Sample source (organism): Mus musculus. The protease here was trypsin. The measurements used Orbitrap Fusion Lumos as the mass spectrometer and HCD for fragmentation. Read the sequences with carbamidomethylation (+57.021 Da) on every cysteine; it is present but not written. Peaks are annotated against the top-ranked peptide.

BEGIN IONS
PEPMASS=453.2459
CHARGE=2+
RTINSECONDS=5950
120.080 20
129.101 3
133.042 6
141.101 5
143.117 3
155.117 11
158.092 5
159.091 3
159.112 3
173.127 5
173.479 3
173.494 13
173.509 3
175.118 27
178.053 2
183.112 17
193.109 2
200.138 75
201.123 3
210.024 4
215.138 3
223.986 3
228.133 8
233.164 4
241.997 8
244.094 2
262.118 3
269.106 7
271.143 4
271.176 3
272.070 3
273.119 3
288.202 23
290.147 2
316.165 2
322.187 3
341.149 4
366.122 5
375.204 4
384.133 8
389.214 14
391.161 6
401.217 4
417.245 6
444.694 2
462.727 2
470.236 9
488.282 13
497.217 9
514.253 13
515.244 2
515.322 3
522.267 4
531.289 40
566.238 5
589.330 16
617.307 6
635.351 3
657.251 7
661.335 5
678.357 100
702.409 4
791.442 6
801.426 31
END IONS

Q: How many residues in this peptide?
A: Its length is 7 residues.

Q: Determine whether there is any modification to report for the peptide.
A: No, there is none to report.

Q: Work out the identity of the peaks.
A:
y1 175.12
y2 288.20
y3 417.25
y4 531.29
y5 678.36
y6 791.44
b2 228.13
b3 375.20
y1-NH3 158.09
y2-NH3 271.18
y4-NH3 514.25
y5-NH3 661.34
a2 200.14
internal NE 244.09
internal FN 262.12
internal FNE 391.16
F immonium 120.08

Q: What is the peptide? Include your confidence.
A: NLFNELR (near certain, 99%)

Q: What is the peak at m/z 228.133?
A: That's b2 at m/z 228.133, in other words the first 2 residues (NL), charge 1+.

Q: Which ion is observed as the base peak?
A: That peak, m/z 678.357, is y5: the last 5 residues (FNELR), charge 1+.

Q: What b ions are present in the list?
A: b2 and b3.